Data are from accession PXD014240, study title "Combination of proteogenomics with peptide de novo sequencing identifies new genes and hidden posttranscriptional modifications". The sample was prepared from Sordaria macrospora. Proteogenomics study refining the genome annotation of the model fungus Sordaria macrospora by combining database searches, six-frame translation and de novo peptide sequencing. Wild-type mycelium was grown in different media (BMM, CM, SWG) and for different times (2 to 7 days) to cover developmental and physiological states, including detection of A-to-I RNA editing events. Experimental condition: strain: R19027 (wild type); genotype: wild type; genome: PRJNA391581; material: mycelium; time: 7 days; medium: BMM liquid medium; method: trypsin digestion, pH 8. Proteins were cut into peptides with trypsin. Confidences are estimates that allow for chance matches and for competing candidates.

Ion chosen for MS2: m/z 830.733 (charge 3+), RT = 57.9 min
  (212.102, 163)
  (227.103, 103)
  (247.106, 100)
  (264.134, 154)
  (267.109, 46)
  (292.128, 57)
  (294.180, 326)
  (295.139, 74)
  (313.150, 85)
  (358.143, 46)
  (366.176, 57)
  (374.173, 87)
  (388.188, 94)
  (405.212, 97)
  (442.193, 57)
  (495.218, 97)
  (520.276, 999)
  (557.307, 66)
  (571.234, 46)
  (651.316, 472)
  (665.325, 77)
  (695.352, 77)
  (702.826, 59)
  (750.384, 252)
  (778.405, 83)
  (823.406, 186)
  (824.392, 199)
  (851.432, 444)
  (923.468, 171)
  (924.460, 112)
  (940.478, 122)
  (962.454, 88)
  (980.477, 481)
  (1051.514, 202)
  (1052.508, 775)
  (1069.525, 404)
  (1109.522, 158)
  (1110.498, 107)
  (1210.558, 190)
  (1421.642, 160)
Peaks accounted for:
294.180	y2 +FK
520.276	y4 +PE
651.316	y5 +M
750.384	y6 +V
851.432	y7 +T
980.477	y8 +E
1109.522	y9 +E
1210.558	y10 +T
1421.642	y12 +PN
292.128	b2 +QY
405.212	b3 +L
940.478	b8
1069.525	b9 +E
962.454	y8-H2O
702.826	y12-NH3 2+
388.188	b3-NH3
557.307	b5-H2O
695.352	b6-NH3
823.406	b7-H2O
824.392	b7-NH3
923.468	b8-NH3
1051.514	b9-H2O
1052.508	b9-NH3
264.134	a2
212.102	int PN
227.103	int EP
267.109	int HE
295.139	int PNT-H2O
313.150	int PNT
358.143	int MPE
366.176	int VHE
374.173	int PEF
442.193	int EPNT
495.218	int HEVE
571.234	int PNTEE
Possible peptides: {"QYLAVHEVEPNTEETVMPEFK": "confident, 99%"}
Modified residues: none
Species: Sordaria macrospora
Precursor neutral mass: 2489.177 Da
Order not fixed by the main ion series: Q1-Y2, A4-V8, P10-N11, P18-E19, F20-K21